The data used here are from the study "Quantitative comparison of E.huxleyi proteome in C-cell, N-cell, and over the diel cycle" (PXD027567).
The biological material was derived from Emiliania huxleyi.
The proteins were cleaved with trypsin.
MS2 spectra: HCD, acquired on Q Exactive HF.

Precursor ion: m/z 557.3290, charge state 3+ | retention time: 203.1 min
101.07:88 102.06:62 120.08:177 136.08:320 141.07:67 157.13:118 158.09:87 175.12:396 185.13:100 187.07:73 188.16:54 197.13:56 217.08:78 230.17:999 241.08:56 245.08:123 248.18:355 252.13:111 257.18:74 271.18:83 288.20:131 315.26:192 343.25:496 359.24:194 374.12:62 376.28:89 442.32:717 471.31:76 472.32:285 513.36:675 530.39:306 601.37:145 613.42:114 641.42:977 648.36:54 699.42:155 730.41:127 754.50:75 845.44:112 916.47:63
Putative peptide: [+229.1629]-IVAQLADEELALR (firm)
Modified residues: a TMT 6/10/11-plex tag on the N-terminus
Matched intensity: 77%
Bonds covered: 12 of 12
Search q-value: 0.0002
Observed mass: 1668.965 Da
Order not fixed by the main ion series: none
Peak assignments:
101.07 88 immonium Q
102.06 62 immonium E
120.08 177 none
136.08 320 none
141.07 67 none
157.13 118 int LA-CO
158.09 87 y1-NH3+
175.12 396 y1+
185.13 100 int LA
187.07 73 int AD
188.16 54 none
197.13 56 none
217.08 78 int DE-CO
230.17 999 cleaved tag
241.08 56 none
245.08 123 int DE
248.18 355 none
252.13 111 none
257.18 74 none
271.18 83 y2-NH3+
288.20 131 y2+
315.26 192 a1+
343.25 496 b1+
359.24 194 y3+
374.12 62 int DEE
376.28 89 none
442.32 717 b2+
471.31 76 none
472.32 285 y4+
513.36 675 b3+
530.39 306 none
601.37 145 y5+
613.42 114 a4+
641.42 977 b4+
648.36 54 none
699.42 155 none
730.41 127 y6+
754.50 75 b5+
845.44 112 y7+
916.47 63 y8+